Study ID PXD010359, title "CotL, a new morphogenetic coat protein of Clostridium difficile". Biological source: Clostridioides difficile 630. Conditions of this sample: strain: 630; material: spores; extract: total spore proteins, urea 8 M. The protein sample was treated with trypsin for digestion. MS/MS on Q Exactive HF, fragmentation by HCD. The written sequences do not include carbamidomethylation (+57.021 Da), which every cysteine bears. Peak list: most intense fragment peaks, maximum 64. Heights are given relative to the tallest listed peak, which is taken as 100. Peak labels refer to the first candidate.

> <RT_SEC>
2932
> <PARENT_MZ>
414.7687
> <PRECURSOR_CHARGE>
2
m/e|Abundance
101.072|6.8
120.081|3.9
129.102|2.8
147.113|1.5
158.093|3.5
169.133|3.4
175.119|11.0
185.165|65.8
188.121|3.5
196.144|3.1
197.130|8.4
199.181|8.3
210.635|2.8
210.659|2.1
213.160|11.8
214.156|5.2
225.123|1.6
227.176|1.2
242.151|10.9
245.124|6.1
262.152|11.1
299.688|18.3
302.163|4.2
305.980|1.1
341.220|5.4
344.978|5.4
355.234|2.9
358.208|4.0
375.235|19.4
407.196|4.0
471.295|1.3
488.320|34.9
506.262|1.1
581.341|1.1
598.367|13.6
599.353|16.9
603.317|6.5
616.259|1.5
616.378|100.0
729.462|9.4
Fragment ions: 616.378 (y5), 185.165 (a2), 488.320 (y4), 375.235 (y3), 299.688 (y5-H2O++), 599.353 (y5-NH3), 598.367 (y5-H2O), 213.160 (b2), 262.152 (y2), 175.119 (y1), 242.151 (internal IQ), 729.462 (y6), 199.181 (internal IL-CO), 101.072 (Imm-Q), 245.124 (y2-NH3), 341.220 (b3), 214.156 (internal IQ-CO), 358.208 (y3-NH3), 158.093 (y1-NH3), 355.234 (internal IQI), 471.295 (y4-NH3), 227.176 (internal IL)
Putative peptide: VIQILSR
Match probability: 99%
Calculated monoisotopic mass: 827.5229 Da
Precursor mass error: -0.0 ppm
Share of listed intensity explained: 86%
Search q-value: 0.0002
Protein: Class III stress response-related ATPase, AAA+ superfamily (clpC, Q18CA9)
Location: 197-203
Protein's organism: Clostridioides difficile
Precursor neutral mass: 827.523 Da